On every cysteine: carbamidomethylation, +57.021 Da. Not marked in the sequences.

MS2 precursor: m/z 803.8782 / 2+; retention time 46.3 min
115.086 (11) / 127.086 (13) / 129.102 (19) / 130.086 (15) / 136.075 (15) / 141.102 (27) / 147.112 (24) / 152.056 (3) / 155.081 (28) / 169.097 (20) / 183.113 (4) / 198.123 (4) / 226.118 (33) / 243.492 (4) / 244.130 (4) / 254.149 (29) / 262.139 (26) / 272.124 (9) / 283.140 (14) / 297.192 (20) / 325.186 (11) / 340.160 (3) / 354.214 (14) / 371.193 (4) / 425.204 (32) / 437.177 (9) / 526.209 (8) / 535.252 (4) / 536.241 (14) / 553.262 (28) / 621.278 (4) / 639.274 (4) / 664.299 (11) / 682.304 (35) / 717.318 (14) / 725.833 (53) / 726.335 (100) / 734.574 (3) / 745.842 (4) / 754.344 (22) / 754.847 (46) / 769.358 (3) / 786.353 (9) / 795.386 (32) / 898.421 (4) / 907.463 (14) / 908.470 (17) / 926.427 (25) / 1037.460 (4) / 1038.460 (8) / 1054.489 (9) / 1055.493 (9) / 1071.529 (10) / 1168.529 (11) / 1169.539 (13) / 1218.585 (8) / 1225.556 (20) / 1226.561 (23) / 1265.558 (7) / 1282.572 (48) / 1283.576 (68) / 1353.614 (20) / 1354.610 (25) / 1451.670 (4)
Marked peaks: 147.112 y1+; 262.139 y2+; 425.204 y3+; 553.262 y4+; 682.304 y5+; 795.386 y6+; 926.427 y7+; 1168.529 y9+; 1225.556 y10+; 1282.572 y11+; 1353.614 y12+; 725.833 y13++; 754.344 y14++; 254.149 b3+; 325.186 b4+; 1054.489 b11+; 130.086 y1-NH3+; 244.130 y2-H2O+; 535.252 y4-H2O+; 717.318 y13-NH3++; 536.241 b7-NH3+; 664.299 b8-NH3+; 1037.460 b11-NH3+; 129.102 a2+; 297.192 a4+; 127.086 int GP-CO; 141.102 int PA-CO; 155.081 int GP; 169.097 int PA; 226.118 int GPA; 283.140 int GPAG; 371.193 int LEQ; 136.075 imm(Y); 1055.493 b11+ isotope; 1169.539 y9+ isotope; 1226.561 y10+ isotope; 1283.576 y11+ isotope; 1354.610 y12+ isotope
Call: VGPAGGNQMLEQYDK
Probability: 0.99
Precursor mass error: -2.4 ppm
Matched intensity: 72%
Taxon: Homo sapiens

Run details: The analysed material came from Homo sapiens. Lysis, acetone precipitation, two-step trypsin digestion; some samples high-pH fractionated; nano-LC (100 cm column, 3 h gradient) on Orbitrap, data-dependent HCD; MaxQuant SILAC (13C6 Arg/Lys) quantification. Fragmentation used: HCD.